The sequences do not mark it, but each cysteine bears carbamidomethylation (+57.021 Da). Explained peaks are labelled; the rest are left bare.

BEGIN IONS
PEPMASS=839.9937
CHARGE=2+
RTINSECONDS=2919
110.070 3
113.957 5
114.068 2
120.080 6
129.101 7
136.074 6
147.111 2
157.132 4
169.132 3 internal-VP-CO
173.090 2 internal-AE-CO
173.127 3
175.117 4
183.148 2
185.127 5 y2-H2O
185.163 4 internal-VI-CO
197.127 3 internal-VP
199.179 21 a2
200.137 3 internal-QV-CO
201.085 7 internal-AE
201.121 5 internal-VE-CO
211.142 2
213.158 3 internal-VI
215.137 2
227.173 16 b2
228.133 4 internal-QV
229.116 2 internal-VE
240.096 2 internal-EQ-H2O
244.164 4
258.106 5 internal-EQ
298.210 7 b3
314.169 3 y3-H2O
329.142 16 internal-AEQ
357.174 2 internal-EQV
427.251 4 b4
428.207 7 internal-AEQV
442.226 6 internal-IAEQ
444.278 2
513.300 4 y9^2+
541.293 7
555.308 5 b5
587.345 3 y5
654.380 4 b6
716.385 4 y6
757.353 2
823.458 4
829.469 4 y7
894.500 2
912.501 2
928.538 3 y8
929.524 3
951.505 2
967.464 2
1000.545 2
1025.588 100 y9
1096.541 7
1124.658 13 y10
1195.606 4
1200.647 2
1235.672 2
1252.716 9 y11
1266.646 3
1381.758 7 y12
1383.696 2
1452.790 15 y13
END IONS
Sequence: IIAEQVPVIERVEAL
Posterior probability: 99%
Modifications: none; Chemical formula: C76H131N19O23; Monoisotopic mass: 1677.9665 Da; Bonds covered: 9 of 14; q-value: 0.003; Termini: one end was not made by the enzyme; Residues the ladder does not order: R11-L15

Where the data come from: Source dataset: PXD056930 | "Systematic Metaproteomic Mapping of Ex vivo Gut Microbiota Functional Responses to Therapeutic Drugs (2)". Sample conditions: organism: human gut metagenome; material: feces (ex vivo cultured gut microbiota). Enzyme used for proteolysis: trypsin. Instrument used: Orbitrap Exploris 480. Fragmentation used: HCD.